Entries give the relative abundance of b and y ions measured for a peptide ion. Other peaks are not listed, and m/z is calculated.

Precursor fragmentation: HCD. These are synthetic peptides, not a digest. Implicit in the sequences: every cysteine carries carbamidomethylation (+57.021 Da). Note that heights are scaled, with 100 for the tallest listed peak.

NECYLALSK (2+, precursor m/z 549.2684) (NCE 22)
147.113	4	y_1
234.145	19	y_2
244.093	48	b_2
347.229	11	y_3
404.123	15	b_3
418.266	18	y_4
427.726	7	y_7^2+
492.247	11	y_8^2+
531.350	16	y_5
567.187	4	b_4
680.271	5	b_5
694.413	36	y_6
751.308	5	b_6
854.444	100	y_7
864.392	5	b_7
951.424	2	b_8
983.487	3	y_8

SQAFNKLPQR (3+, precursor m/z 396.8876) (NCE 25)
175.119	8	y_1
200.619	8	y_3^2+
216.098	36	b_2
257.161	3	y_4^2+
287.135	6	b_3
303.178	3	y_2
321.208	3	y_5^2+
378.230	16	y_6^2+
400.230	100	y_3
434.203	1	b_4
451.764	20	y_7^2+
487.283	97	y_8^2+
513.314	27	y_4
548.246	2	b_5
551.312	5	y_9^2+
641.409	10	y_5
676.341	3	b_6
755.452	11	y_6

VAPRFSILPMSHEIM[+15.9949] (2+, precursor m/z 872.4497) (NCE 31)
166.053	10	y_1
171.113	1	b_2
279.137	7	y_2
408.180	2	y_3
424.267	2	b_4
491.298	2	b_9^2+
545.239	9	y_4
556.818	1	b_10^2+
632.271	6	y_5
658.367	1	b_6
668.863	18	b_12^2+
733.385	100	b_13^2+
771.451	9	b_7
787.397	14	y_13^2+
789.927	36	b_14^2+
822.915	2	y_14^2+
860.364	24	y_7
884.535	50	b_8
973.448	4	y_8
981.588	1	b_9
1112.629	13	b_10
1199.661	17	b_11
1336.719	5	b_12
1465.762	3	b_13

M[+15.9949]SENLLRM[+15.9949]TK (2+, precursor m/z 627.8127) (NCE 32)
147.113	46	y_1
235.075	100	b_2
248.160	31	y_2
364.117	54	b_3
395.196	23	y_3
430.718	8	b_7^2+
446.258	31	y_7^2+
478.160	31	b_4
504.236	15	b_8^2+
510.779	31	y_8^2+
551.297	62	y_4
554.295	54	y_9^2+
591.244	38	b_5
664.381	69	y_5
777.465	38	y_6
860.429	23	b_7
891.508	77	y_7
1020.551	38	y_8
1107.583	31	y_9

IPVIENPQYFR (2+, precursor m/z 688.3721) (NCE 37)
175.119	21	y_1
211.144	55	b_2
310.213	43	b_3
322.187	9	y_2
355.685	4	y_5^2+
423.297	5	b_4
485.251	10	y_3
552.339	2	b_5
613.309	5	y_4
631.830	4	y_10^2+
666.382	1	b_6
710.362	86	y_5
824.405	61	y_6
953.448	76	y_7
1066.532	100	y_8
1165.600	49	y_9
1262.653	17	y_10

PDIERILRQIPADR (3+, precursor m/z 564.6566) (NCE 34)
175.119	100	y_1
213.087	26	b_2
229.622	5	y_4^2+
428.243	5	y_7^2+
458.236	63	y_4
497.296	37	b_8^2+
541.327	16	y_9^2+
561.325	16	b_9^2+
571.320	11	y_5
617.867	11	b_10^2+
699.378	21	y_6
701.912	5	b_12^2+
759.425	95	b_13^2+

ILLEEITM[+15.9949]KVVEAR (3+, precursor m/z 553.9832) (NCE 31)
175.119	4	y_1
227.175	39	b_2
246.156	21	y_2
340.259	2	b_3
375.199	7	y_3
424.737	3	y_7^2+
474.267	15	y_4
475.260	11	y_8^2+
531.802	10	y_9^2+
573.336	12	y_5
596.324	21	y_10^2+
598.345	1	b_5
660.845	32	y_11^2+
701.430	10	y_6
717.387	100	y_12^2+
773.929	28	y_13^2+
848.466	6	y_7
949.514	13	y_8
1062.598	4	y_9
1191.640	3	y_10
1320.683	1	y_11

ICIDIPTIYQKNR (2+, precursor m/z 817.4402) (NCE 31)
175.119	2	y_1
274.122	43	b_2
289.162	2	y_2
387.206	6	b_3
417.257	2	y_3
502.233	38	b_4
510.285	8	y_8^2+
545.315	2	y_4
566.827	3	y_9^2+
615.317	3	b_5
680.883	2	y_11^2+
708.379	8	y_5
760.898	4	y_12^2+
821.463	2	y_6
922.510	4	y_7
1019.563	100	y_8
1132.647	10	y_9
1247.674	15	y_10
1360.758	12	y_11

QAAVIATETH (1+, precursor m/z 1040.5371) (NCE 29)
156.077	43	y_1
200.103	14	b_2
257.124	60	y_2
271.140	38	b_3
370.208	69	b_4
386.167	28	y_3
483.293	28	b_5
487.215	83	y_4
554.330	18	b_6
558.252	100	y_5
655.377	9	b_7
671.336	68	y_6
770.404	16	y_7
784.420	16	b_8
841.441	19	y_8
885.468	20	b_9
912.479	4	y_9